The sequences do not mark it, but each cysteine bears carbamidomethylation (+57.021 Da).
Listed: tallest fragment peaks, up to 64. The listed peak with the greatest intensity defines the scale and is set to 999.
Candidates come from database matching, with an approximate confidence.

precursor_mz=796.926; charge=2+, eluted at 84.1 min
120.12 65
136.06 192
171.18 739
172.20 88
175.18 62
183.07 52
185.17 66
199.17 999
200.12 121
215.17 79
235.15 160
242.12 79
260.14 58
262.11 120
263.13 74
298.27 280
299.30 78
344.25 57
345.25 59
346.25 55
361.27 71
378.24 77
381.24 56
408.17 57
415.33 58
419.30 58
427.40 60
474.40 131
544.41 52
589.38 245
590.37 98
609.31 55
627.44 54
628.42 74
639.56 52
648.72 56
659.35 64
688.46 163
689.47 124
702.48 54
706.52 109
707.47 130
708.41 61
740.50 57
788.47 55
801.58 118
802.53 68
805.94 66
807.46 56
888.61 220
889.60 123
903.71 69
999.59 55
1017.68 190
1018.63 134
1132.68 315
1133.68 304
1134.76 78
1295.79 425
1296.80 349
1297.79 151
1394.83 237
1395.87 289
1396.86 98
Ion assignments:
- y2, 262.11
- y3, 361.27
- y4, 474.40
- y5, 589.38
- y6, 688.46
- y7, 801.58
- y8, 888.61
- y9, 1017.68
- y10, 1132.68
- y11, 1295.79
- y12, 1394.83
- b2, 199.17
- b3, 298.27
- y3-NH3, 344.25
- y9-H2O, 999.59
- a2, 171.18
- Imm-Y, 136.06
- y5 isotope, 590.37
- y7 isotope, 802.53
- y8 isotope, 889.60
- y9 isotope, 1018.63
- y11 isotope, 1296.80
Peptide: VVVYDESLVDLVDK (prob. 99%)
Theoretical neutral mass: 1591.8345 Da; Explained intensity: 60%; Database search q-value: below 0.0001; From protein: Single-strand binding protein (TGME49_297940, S8GUE1); Position in protein: 427-440; Organism: Toxoplasma gondii

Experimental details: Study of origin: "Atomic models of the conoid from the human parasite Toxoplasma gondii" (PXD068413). Source organism: Toxoplasma gondii. Proteins were digested with trypsin. Acquisition was done on Orbitrap Eclipse. Expect fragment mass errors of up to 0.5 m/z.